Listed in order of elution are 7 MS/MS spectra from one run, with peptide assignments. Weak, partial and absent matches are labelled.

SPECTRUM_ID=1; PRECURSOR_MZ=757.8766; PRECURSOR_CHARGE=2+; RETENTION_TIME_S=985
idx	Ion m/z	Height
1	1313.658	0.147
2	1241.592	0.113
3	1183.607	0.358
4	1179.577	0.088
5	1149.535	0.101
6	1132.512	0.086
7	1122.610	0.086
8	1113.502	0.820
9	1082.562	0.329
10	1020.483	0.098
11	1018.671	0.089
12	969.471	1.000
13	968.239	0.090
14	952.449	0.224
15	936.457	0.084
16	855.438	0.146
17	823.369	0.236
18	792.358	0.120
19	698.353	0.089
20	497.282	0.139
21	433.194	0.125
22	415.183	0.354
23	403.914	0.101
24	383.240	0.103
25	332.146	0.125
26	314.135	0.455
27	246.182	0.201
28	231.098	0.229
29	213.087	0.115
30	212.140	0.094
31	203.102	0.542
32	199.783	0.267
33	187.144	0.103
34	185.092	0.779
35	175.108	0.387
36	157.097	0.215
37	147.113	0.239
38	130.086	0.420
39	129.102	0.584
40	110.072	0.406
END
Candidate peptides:
1. TTETLNDKN[+0.9840]NHVK (strong)
Formula: C62H103N19O25 | Matched intensity: 72%
Peak annotations: y8 (969.47) | b2-H2O (185.09) | y1-H2O (129.10) | b2 (203.10) | b3-H2O (314.14) | y1-NH3 (130.09) | H immonium (110.07) | a2 (175.11) | y10 (1183.61) | b4-H2O (415.18) | y9 (1082.56) | y1 (147.11) | int TE (231.10) | y8-NH3 (952.45) | y2 (246.18) | y7 (855.44) | y4 (497.28) | b3 (332.15) | b4 (433.19) | int TE-H2O (213.09) | y3 (383.24) | y12-H2O(2+) (698.35) | b10 (1132.51)

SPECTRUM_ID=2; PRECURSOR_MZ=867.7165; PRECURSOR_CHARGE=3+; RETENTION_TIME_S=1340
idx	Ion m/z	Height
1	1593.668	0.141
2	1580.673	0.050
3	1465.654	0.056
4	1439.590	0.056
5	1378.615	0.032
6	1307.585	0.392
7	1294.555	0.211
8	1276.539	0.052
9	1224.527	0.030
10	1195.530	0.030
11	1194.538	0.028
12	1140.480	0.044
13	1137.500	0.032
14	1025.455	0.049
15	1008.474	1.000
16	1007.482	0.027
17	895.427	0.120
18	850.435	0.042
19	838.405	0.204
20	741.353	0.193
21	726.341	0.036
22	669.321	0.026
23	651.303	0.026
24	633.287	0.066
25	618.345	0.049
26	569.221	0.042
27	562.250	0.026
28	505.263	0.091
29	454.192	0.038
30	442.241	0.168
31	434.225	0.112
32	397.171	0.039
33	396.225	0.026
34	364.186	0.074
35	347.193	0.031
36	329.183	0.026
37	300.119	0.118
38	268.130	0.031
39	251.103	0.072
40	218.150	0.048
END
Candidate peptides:
1. GPP[+15.9949]GEDGPP[+15.9949]GKDSAP[+15.9949]GEP[+15.9949]GPP[+15.9949]GEP[+15.9949]GPR (moderate)
Peak annotations: y10 (1008.47) | y13 (1307.59) | b14 (1294.56) | y8 (838.41) | y7 (741.35) | y4 (442.24) | b17 (1593.67) | y9 (895.43) | int P[+15.9949]GE (300.12) | y15 (1465.65) | b14-H2O (1276.54) | y16 (1580.67) | b6 (569.22) | int PP[+15.9949]GE (397.17) | b5 (454.19) | y14 (1378.62) | b3 (268.13) | y12 (1194.54) | int PP[+15.9949]GK (396.23)

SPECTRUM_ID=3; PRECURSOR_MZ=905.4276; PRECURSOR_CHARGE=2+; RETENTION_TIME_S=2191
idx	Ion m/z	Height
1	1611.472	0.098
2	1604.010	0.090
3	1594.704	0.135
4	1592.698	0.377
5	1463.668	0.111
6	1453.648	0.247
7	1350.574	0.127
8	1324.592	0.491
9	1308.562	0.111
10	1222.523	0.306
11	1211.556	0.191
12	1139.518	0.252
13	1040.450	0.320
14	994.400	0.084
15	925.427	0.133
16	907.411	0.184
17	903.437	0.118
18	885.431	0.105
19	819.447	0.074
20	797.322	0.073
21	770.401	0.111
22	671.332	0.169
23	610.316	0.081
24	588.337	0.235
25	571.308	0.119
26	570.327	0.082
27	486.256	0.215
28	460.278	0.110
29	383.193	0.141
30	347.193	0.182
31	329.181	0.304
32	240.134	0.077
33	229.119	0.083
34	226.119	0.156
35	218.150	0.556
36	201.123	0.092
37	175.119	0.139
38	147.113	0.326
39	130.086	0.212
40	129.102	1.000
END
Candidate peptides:
1. LDKENAVDEADQLEAK with a sodium ion in place of a proton (+21.982 Da); the site is not settled (strong)
Peak annotations: y1-H2O (129.10) | y2 (218.15) | y12 (1324.59) | b14 (1592.70) | y1 (147.11) | y9 (1040.45) | b11 (1222.52) | y3-H2O (329.18) | y10 (1139.52) | y13 (1453.65) | y5 (588.34) | b4 (486.26) | y1-NH3 (130.09) | b8 (907.41) | y3 (347.19) | b6 (671.33) | b12 (1350.57) | y5-NH3 (571.31) | y8 (903.44) | b7 (770.40) | b13 (1463.67) | y4 (460.28) | y8-H2O (885.43) | a2 (201.12) | b2 (229.12) | y5-H2O (570.33)

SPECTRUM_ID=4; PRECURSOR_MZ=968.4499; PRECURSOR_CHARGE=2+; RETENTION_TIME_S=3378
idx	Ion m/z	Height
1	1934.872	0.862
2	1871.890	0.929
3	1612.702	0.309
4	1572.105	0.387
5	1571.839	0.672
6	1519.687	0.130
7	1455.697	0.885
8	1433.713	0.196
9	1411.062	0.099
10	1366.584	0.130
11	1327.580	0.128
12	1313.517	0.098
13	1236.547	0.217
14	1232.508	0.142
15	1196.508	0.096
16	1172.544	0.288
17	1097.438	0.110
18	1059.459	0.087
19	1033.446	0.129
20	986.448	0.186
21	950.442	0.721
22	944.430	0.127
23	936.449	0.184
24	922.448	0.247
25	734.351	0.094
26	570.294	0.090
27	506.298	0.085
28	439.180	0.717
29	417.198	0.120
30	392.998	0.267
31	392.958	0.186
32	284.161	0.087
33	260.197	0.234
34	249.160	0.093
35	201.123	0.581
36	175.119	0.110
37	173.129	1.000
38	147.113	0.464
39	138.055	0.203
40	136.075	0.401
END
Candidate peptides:
1. SLTDPSVLDTGEEM[+15.9949]YIK with a sodium ion in place of a proton (+21.982 Da); the site is not settled (weak)
Peak annotations: a2 (173.13) | y13-CH4SO (1455.70) | b9 (950.44) | b2 (201.12) | y1 (147.11) | Y immonium (136.08) | b15-CH4SO (1612.70) | y10-CH4SO (1172.54) | a9 (922.45) | y2 (260.20) | y10 (1236.55) | y8 (986.45) | prec-CH4SO(2+) (936.45) | b13 (1366.58) | y13 (1519.69) | b4 (417.20) | y4 (570.29) | y9-CH4SO (1059.46) | b3-H2O (284.16) | y4-CH4SO (506.30)

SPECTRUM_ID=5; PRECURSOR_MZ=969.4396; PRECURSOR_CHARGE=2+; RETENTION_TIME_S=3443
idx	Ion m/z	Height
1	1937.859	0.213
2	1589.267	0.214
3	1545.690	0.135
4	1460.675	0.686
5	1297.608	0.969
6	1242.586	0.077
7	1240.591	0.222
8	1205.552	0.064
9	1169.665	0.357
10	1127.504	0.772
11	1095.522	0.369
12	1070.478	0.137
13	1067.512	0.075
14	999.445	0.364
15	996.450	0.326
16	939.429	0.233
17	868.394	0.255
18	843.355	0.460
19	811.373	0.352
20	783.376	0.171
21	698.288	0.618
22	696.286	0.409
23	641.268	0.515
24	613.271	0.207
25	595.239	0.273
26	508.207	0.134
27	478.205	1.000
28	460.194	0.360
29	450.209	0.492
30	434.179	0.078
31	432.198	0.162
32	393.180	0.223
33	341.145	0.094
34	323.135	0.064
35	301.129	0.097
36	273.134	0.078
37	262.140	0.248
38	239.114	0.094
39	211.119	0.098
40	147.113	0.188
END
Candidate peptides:
1. AN[-17.0265]ATHYGLGAGVFTSDMDK (moderate)
Peak annotations: b5 (478.21) | y13 (1297.61) | y11 (1127.50) | y14 (1460.68) | b7 (698.29) | b6 (641.27) | a5 (450.21) | y7 (843.36) | y6 (696.29) | b12 (1095.52) | y9 (999.45) | b5-H2O (460.19) | b8 (811.37) | b11 (996.45) | y5 (595.24) | b9 (868.39) | y2 (262.14) | b10 (939.43) | y3 (393.18) | y12 (1240.59) | prec (1937.86) | a6 (613.27) | y1 (147.11) | a8 (783.38) | y10 (1070.48) | b16 (1545.69) | y4 (508.21) | int TH-CO (211.12) | int HY (301.13) | int TH (239.11) | b4 (341.15) | int HY-CO (273.13) | b13 (1242.59) | b4-H2O (323.14)

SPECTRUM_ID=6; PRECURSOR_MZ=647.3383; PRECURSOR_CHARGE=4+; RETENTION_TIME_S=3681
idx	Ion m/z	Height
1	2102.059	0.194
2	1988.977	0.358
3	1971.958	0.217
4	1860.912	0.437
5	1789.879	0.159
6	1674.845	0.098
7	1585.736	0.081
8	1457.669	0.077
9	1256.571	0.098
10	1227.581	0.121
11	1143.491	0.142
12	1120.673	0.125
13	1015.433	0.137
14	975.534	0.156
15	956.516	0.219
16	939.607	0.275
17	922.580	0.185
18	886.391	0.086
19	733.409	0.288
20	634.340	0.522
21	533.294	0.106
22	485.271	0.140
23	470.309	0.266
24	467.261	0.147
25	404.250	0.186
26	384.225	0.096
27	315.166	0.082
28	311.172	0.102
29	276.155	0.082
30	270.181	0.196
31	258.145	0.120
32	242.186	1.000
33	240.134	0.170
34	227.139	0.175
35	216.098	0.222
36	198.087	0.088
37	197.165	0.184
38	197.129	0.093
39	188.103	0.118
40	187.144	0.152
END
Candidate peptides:
1. [+57.0215]-LVNTLQADADRLEDELVTEKEK (moderate)
Peak annotations: a2 (242.19) | y5 (634.34) | y16 (1860.91) | y17 (1988.98) | y6 (733.41) | int NT (216.10) | y17-NH3 (1971.96) | b2 (270.18) | y18 (2102.06) | y3 (404.25) | y15 (1789.88) | y8 (975.53) | b4-H2O (467.26) | b4 (485.27) | y2-H2O (258.15) | int NT-CO (188.10) | y4 (533.29) | y14 (1674.85) | b3 (384.23) | int NT-H2O (198.09) | int VNT (315.17) | y2 (276.16)

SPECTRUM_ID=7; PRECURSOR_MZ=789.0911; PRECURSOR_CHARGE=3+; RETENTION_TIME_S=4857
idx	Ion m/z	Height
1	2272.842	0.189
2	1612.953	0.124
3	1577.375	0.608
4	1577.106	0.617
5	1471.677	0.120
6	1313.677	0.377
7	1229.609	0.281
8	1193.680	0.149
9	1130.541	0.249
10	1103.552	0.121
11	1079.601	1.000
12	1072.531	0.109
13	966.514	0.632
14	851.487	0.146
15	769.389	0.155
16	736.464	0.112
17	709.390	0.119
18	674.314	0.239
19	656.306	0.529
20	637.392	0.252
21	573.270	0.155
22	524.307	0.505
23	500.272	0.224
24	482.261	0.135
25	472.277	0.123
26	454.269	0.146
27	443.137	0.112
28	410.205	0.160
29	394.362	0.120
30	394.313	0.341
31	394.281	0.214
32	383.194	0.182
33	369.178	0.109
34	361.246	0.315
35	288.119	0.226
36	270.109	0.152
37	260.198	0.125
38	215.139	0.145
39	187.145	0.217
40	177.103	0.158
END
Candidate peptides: no reliable match

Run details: Organism of origin: Schistosoma mansoni. The study maps the proteins of the esophagus and gut of adult Schistosoma mansoni to find vaccine candidates targeted by protective immunity. Dissected esophageal fragments and male heads were compared by shotgun proteomics with the posterior third of the male body, used as a reference proteome for relative quantification. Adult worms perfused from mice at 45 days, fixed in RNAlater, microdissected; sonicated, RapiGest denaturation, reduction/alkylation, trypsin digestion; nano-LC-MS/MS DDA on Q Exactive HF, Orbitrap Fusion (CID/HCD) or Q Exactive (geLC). Sample details: material: esophageal fragment; time: adult, 45 days after mouse infection. Cleaved with trypsin.